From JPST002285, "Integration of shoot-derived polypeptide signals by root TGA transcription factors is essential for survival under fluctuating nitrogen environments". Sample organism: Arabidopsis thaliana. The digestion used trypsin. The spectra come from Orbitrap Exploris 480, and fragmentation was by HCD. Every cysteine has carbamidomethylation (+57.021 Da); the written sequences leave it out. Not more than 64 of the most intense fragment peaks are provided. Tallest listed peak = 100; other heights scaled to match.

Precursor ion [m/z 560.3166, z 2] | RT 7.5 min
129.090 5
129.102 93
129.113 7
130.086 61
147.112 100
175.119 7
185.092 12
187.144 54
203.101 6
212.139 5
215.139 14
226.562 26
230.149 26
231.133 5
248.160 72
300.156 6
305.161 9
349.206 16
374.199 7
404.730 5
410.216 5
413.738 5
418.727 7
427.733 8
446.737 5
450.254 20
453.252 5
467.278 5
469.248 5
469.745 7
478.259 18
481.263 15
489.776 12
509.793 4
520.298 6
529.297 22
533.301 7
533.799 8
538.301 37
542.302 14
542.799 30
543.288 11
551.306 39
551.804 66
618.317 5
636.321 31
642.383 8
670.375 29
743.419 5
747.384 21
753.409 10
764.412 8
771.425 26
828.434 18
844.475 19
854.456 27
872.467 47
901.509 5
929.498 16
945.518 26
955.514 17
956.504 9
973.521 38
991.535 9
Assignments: {"129.102": "y1-18", "130.086": "y1-17", "147.112": "y1", "185.092": "int. TT-18", "187.144": "int. LT-28", "203.101": "int. TT", "215.139": "int. LT", "230.149": "y2-18", "231.133": "y2-17", "248.160": "y2", "349.206": "y3", "427.733": "b8-18^2", "478.259": "b9-18^2", "529.297": "b5", "551.306": "precursor-18^2", "551.804": "precursor-17^2", "753.409": "b7-18", "771.425": "b7", "844.475": "a8", "854.456": "b8-18", "872.467": "b8", "945.518": "a9", "955.514": "b9-18", "956.504": "b9-17", "973.521": "b9", "991.535": "y9"}
Peptide matches:
#1 KDVVSELTTK, 98%
Mods: none
Molecular formula: C48H86N12O18
Monoisotopic mass: 1118.6183 Da
Error: +0.3 ppm
Intensity explained: 66%
Backbone bonds with an ion: 5 of 9
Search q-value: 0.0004
Residues the ladder does not order: D2-S5, E6-L7